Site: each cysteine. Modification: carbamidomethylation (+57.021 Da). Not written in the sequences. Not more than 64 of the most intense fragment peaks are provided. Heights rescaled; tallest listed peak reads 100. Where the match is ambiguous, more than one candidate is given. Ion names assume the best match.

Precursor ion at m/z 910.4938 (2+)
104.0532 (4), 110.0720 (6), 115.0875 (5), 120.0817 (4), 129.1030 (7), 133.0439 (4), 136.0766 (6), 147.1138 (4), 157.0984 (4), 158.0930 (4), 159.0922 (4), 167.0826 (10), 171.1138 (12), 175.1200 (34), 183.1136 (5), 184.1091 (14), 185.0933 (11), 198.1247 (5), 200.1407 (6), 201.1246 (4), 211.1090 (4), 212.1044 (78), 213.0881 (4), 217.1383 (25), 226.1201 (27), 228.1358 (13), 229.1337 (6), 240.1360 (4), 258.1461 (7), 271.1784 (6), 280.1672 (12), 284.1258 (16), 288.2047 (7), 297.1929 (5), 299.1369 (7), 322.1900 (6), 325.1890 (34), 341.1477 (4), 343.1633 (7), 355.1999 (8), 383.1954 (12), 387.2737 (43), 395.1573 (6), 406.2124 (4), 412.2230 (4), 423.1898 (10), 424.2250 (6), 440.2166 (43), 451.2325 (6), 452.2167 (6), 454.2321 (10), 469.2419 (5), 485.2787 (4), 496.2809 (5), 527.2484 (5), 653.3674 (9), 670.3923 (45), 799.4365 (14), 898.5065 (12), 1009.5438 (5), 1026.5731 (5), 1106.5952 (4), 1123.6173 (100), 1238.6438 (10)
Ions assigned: y_1 = 175.1200, y_2 = 288.2047, y_3 = 387.2737, y_6 = 670.3923, y_7 = 799.4365, y_8 = 898.5065, y_9 = 1026.5731, y_10 = 1123.6173, y_11 = 1238.6438, b_2 = 171.1138, b_3 = 258.1461, b_4 = 355.1999, b_5 = 469.2419, y_1-NH3 = 158.0930, y_2-NH3 = 271.1784, y_4-NH3 = 485.2787, y_6-NH3 = 653.3674, y_9-NH3 = 1009.5438, y_10-NH3 = 1106.5952, b_3-H2O = 240.1360, b_5-H2O = 451.2325, b_5-NH3 = 452.2167, SP-CO internal = 157.0984, SP-H2O internal = 167.0826, PN-CO internal = 184.1091, SP internal = 185.0933, PQ-CO internal = 198.1247, NL-CO internal = 200.1407, PN internal = 212.1044, DP internal = 213.0881, PQ internal = 226.1201, NL internal = 228.1358, PAD internal = 284.1258, SPN internal = 299.1369, PNL internal = 325.1890, DPQ internal = 341.1477, NLD internal = 343.1633, PADV internal = 383.1954, SPNL internal = 412.2230, PNLD internal = 440.2166, LDPQ internal = 454.2321, PADVL internal = 496.2809
Proposed peptide: LGSPNLDPQVEPADVLR
Match probability: 99%
Mods: none
Precursor mass error: +14.0 ppm
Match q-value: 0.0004
Observed mass: 1818.973 Da

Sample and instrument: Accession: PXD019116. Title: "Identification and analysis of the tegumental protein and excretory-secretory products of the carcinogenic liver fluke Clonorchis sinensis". The study covers Rattus norvegicus and Clonorchis sinensis. Recorded for this sample: time: adult stage. Proteolysis: trypsin. For these measurements the instrument was LTQ Orbitrap Elite.